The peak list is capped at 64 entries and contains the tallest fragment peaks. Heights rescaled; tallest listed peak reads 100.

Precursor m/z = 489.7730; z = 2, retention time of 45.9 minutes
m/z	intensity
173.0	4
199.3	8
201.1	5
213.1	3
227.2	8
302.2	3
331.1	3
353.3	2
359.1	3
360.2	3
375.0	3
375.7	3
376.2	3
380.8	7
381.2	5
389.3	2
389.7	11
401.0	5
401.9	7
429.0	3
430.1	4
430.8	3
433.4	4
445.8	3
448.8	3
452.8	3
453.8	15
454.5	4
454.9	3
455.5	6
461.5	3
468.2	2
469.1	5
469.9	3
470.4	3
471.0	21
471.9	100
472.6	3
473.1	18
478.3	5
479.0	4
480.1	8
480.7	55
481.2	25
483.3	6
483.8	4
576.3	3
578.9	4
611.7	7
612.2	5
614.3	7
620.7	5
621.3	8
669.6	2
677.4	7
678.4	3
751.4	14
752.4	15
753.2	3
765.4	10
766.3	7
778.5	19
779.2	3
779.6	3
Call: SLTGFNALR [0.99]
PTMs: none
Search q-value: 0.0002
Measured neutral mass: 977.531 Da
Residues whose order the peaks leave open: S1-L2, G4-R9
What each peak is:
- 677.4: y6
- 778.5: y7
- 389.7: y7²⁺
- 201.1: b2
- 302.2: b3
- 480.7: precursor-H2O²⁺
- 678.4: y6 iso1

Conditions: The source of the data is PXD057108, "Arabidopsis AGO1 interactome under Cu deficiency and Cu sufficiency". The sample is from Arabidopsis thaliana. The sample: strain: Col-0; material: seedlings; time: 12 days growth; extract: Strep-Tactin affinity purification of TST-AGO1 complexes. Cleavage enzyme: trypsin. The instrument was Orbitrap Fusion, and the fragmentation method was CID. The fragment scans are low resolution (about ±0.5 m/z).